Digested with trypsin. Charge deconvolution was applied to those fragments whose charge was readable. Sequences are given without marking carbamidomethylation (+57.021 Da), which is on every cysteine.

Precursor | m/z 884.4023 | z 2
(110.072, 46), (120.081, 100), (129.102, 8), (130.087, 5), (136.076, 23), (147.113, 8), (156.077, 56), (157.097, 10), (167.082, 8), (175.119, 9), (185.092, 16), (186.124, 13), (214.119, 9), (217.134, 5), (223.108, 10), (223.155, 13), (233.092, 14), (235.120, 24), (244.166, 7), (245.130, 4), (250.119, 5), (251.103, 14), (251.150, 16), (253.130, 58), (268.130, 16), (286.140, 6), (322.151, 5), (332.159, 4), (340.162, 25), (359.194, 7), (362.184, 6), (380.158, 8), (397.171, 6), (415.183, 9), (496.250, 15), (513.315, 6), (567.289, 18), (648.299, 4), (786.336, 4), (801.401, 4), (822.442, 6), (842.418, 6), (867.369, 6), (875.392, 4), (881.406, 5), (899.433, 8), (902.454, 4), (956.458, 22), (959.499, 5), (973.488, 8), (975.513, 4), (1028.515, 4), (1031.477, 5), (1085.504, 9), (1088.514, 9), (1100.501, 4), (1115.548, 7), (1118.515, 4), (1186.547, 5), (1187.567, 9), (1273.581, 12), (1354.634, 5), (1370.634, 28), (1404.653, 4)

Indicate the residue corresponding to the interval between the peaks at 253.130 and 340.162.
Here the gap is 87.032, a match for serine (S) with its residue mass of 87.032.

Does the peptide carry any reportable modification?
Modifications to report: none.

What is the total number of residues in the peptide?
Number of residues: 17.

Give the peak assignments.
156.077 → y1+
253.130 → y2+
340.162 → y3+
496.250 → y5+
567.289 → y6+
842.418 → y8+
899.433 → y9+
956.458 → y10+
1085.504 → y11+
1186.547 → y12+
1273.581 → y13+
1370.634 → y14+
251.103 → b2+
235.120 → y2-H2O+
322.151 → y3-H2O+
233.092 → b2-H2O+
380.158 → b3-H2O+
223.108 → a2+
875.392 → parent-H2O++
129.102 → int(GV-CO)
157.097 → int(GV)
167.082 → int(PS-H2O)
185.092 → int(PS)
217.134 → int(FP-CO)
245.130 → int(FP)
268.130 → int(PST-H2O)
286.140 → int(PST)
332.159 → int(SFP)
415.183 → int(PSTE)
110.072 → imm(H)
120.081 → imm(F)
136.076 → imm(Y)

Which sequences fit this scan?
YSFPSTEGGFQAGVSPH [very high]